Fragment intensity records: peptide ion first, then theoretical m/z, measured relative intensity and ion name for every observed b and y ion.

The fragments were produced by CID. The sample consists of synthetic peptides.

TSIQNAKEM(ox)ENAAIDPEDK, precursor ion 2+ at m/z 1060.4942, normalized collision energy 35
430.230 4 b4
488.235 100 y4
603.262 21 y5
615.310 5 b6
716.346 7 y6
743.405 2 b7
787.383 12 y7
788.862 4 y14^2+
816.880 2 b15^2+
845.883 5 y15^2+
858.420 9 y8
872.447 9 b8
909.912 4 y16^2+
966.454 7 y17^2+
972.463 12 y9
987.441 11 b18^2+
1009.970 2 y18^2+
1019.483 19 b9
1101.506 5 y10
1148.525 7 b10
1248.541 9 y11
1262.568 4 b11
1333.605 7 b12
1377.584 14 y12
1404.642 7 b13
1505.679 9 y13
1517.726 26 b14
1576.716 5 y14
1632.753 89 b15
1690.759 4 y15

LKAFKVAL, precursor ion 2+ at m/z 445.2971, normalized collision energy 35
132.102 3 y1
203.139 4 y2
242.186 29 b2
294.697 2 b5^2+
302.207 1 y3
313.223 6 b3
344.231 2 b6^2+
379.750 25 b7^2+
388.755 36 y7^2+
430.302 9 y4
460.292 3 b4
577.371 14 y5
588.387 3 b5
648.408 100 y6
687.455 6 b6
758.492 11 b7
776.503 2 y7

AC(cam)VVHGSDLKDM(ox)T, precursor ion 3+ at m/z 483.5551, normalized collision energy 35
232.075 23 b2
284.139 3 b5^2+
312.157 1 y5^2+
331.143 6 b3
356.166 3 b7^2+
413.187 7 y7^2+
430.212 2 b4
441.697 3 y8^2+
470.221 2 b9^2+
510.223 22 y4
559.761 25 y10^2+
567.271 3 b5
591.782 5 b11^2+
609.295 100 y11^2+
623.307 5 y5
624.292 2 b6
665.300 12 b12^2+
689.310 28 y12^2+
738.334 3 y6
825.366 1 y7
826.351 2 b8
882.387 4 y8

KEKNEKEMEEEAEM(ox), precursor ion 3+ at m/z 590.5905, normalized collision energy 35
166.053 2 y1
295.096 9 y2
366.133 7 y3
379.214 4 b6^2+
495.176 4 y4
500.283 2 b4
573.777 15 b9^2+
624.218 4 y5
629.325 9 b5
638.298 17 b10^2+
702.819 30 b11^2+
757.420 2 b6
802.859 100 b13^2+
821.335 7 y13^2+

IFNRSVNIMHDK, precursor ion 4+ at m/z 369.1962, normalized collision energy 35
261.160 3 b2
262.140 1 y2
379.187 2 y6^2+
399.199 7 y3
405.208 45 y10^3+
416.227 3 b7^2+
443.224 2 b11^3+
454.231 100 y11^3+
472.769 3 b8^2+
530.239 5 y4
531.304 2 b4
550.287 1 y9^2+
607.309 2 y10^2+
643.323 1 y5

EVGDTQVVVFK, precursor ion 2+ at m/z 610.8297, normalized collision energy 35
229.118 9 b2
294.181 94 y2
393.250 100 y3
401.167 2 b4
410.750 5 y7^2+
492.318 74 y4
496.774 9 y9^2+
502.214 2 b5
546.308 4 y10^2+
591.386 49 y5
630.273 1 b6
719.445 34 y6
729.341 7 b7
820.493 45 y7
828.410 9 b8
927.478 11 b9
935.520 5 y8
992.541 61 y9
1074.547 3 b10

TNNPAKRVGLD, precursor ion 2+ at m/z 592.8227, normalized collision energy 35
216.098 23 b2
247.129 3 y2
304.150 2 y3
330.141 9 b3
379.730 3 y7^2+
391.717 4 b7^2+
403.219 5 y4
427.194 9 b4
428.256 22 y8^2+
441.251 11 b8^2+
469.762 9 b9^2+
485.277 51 y9^2+
498.231 5 b5
526.304 54 b10^2+
542.299 20 y10^2+
559.320 37 y5
626.326 2 b6
687.415 16 y6
758.452 11 y7
782.427 11 b7
855.505 100 y8
881.495 4 b8
938.517 2 b9
969.548 13 y9

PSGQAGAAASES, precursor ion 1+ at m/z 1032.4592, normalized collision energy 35
535.236 9 y6
569.268 80 b7
592.257 18 y7
640.305 37 b8
663.294 34 y8
711.342 50 b9
798.374 17 b10
848.374 15 y10
927.417 100 b11
935.406 15 y11

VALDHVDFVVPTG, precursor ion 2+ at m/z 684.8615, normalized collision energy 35
274.140 62 y3
373.208 22 y4
548.295 3 b10^2+
596.822 5 b11^2+
619.345 1 y6
647.346 7 b12^2+
750.378 2 b7
897.446 3 b8
996.515 45 b9
1095.583 100 b10

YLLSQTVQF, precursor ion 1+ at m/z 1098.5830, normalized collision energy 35
390.239 5 b3
477.271 7 b4
494.261 5 y4
605.329 23 b5
622.320 10 y5
706.377 21 b6
709.352 15 y6
805.445 89 b7
822.436 21 y7
933.504 100 b8
935.520 4 y8

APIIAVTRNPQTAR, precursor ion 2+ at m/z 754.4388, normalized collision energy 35
246.156 5 y2
282.181 25 b3
347.204 5 y3
395.265 38 b4
411.763 1 b8^2+
421.733 4 y7^2+
466.302 32 b5
468.785 3 b9^2+
472.257 3 y8^2+
475.262 4 y4
517.311 3 b10^2+
521.791 5 y9^2+
557.310 10 y10^2+
565.371 24 b6
572.315 95 y5
581.341 5 b11^2+
613.852 20 y11^2+
631.864 6 b12^2+
666.419 6 b7
667.383 6 b13^2+
670.394 22 y12^2+
686.358 100 y6
718.920 11 y13^2+
822.520 56 b8
842.459 6 y7
936.562 70 b9
943.507 6 y8
1033.615 3 b10
1042.575 6 y9
1113.612 6 y10
1161.674 20 b11
1226.696 3 y11
1262.722 14 b12
1333.759 54 b13